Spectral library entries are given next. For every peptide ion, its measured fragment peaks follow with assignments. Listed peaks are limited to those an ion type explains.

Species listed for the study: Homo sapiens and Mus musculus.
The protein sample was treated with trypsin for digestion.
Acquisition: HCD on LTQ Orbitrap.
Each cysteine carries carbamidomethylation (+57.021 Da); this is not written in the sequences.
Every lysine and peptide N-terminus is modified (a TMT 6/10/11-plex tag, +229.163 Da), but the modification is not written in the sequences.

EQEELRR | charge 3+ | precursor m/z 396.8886
112.09  16 (imm(R-NH3))
157.11  7 (y1-H2O)
158.09  14 (y1-NH3)
175.12  100 (y1)
214.14  7 (y3-NH3++)
222.66  47 (y3++)
230.17  40 (intact tag)
287.18  10 (y4++)
313.21  12 (y2-H2O)
314.19  29 (y2-NH3)
331.22  28 (y2)
359.21  57 (b1)
407.21  8 (y6-NH3++)
415.73  9 (y6++)
427.28  30 (y3-NH3)
459.28  14 (a2)
487.27  45 (b2)
556.32  18 (y4-NH3)
588.32  21 (a3)
616.31  25 (b3)
685.36  12 (y5-NH3)
717.36  9 (a4)
745.36  13 (b4)
813.42  8 (y6-NH3)
Posterior probability: 0.99

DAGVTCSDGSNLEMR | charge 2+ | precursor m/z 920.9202
133.04  6 (imm(C(cam)))
158.09  18 (y1-NH3)
175.12  45 (y1)
228.13  7 (int NL)
230.17  25 (intact tag)
259.10  6 (int GSN)
262.09  6 (int TC)
289.13  18 (y2-NH3)
306.16  59 (y2)
345.20  47 (b1)
363.10  6 (int CSD)
388.24  14 (a2)
416.24  21 (b2)
473.26  56 (b3)
544.33  28 (a4)
548.29  6 (y4)
572.32  45 (b4)
645.30  9 (y5-NH3)
655.36  9 (b5-H2O)
673.37  23 (b5)
788.37  8 (y7-H2O)
805.41  8 (a6)
806.38  100 (y7)
833.40  11 (b6)
1008.44  9 (y9)
1035.46  23 (b8)
1092.48  8 (b9)
1168.47  9 (y10)
1269.51  14 (y11)
1293.55  13 (b11)
1425.60  8 (y13)
1496.64  28 (y14)
Posterior probability: 0.99

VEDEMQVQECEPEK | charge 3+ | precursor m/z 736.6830
133.04  6 (imm(C(cam)))
228.13  7 (int QV)
230.17  64 (intact tag)
240.10  9 (int QE-H2O)
258.11  7 (int QE)
301.69  8 (y3++)
329.24  9 (b1)
376.28  47 (y1)
458.28  8 (b2)
505.32  21 (y2)
573.31  45 (b3)
602.37  82 (y3)
674.35  15 (a4)
702.35  100 (b4)
713.40  8 (y4-H2O)
731.41  8 (y4)
805.39  12 (a5)
833.39  48 (b5)
891.44  8 (y5)
933.45  20 (a6)
961.45  60 (b6)
1020.48  7 (y6)
1060.51  13 (b7)
Posterior probability: 0.90

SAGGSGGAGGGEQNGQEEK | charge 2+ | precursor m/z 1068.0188
230.17  100 (intact tag)
289.21  14 (a1)
317.20  29 (b1)
360.24  13 (a2)
376.28  33 (y1)
388.24  16 (b2)
445.26  14 (b3)
474.29  5 (a4)
502.28  14 (b4)
505.32  24 (y2)
561.32  13 (a5)
589.31  13 (b5)
616.35  5 (y3-H2O)
634.36  16 (y3)
646.34  13 (b6)
675.36  6 (a7)
703.36  25 (b7)
745.39  5 (y4-NH3)
746.40  15 (a8)
762.42  5 (y4)
774.39  17 (b8)
819.44  19 (y5)
831.42  12 (b9)
888.44  12 (b10)
916.46  5 (y6-NH3)
933.48  13 (y6)
945.46  11 (b11)
1044.52  6 (y7-NH3)
1046.50  10 (a12)
1061.54  5 (y7)
1074.50  16 (b12)
1202.56  7 (b13)
1304.62  4 (y10)
1316.60  7 (b14)
1361.65  7 (y11)
Posterior probability: 0.99

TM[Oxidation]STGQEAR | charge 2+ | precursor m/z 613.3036
112.09  11 (imm(R-NH3))
158.09  39 (y1-NH3)
175.12  97 (y1)
229.13  15 (y2-NH3)
230.17  100 (intact tag)
246.16  12 (y2)
331.22  16 (b1)
357.19  11 (y3-H2O)
560.29  98 (y5)
695.36  48 (a5)
723.35  55 (b5)
895.39  17 (y8)
980.45  15 (b7)
Posterior probability: 0.95

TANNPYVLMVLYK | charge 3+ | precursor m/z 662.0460
136.08  5 (imm(Y))
230.17  26 (intact tag)
245.13  5 (int LM)
376.28  37 (y1)
516.30  11 (b3)
539.34  54 (y2)
602.35  4 (a4)
630.34  100 (b4)
652.42  35 (y3)
751.49  19 (y4)
862.46  6 (a6)
882.53  10 (y5)
890.46  33 (b6)
961.53  5 (a7)
989.52  27 (b7)
995.62  7 (y6)
1102.61  10 (b8)
Posterior probability: 0.99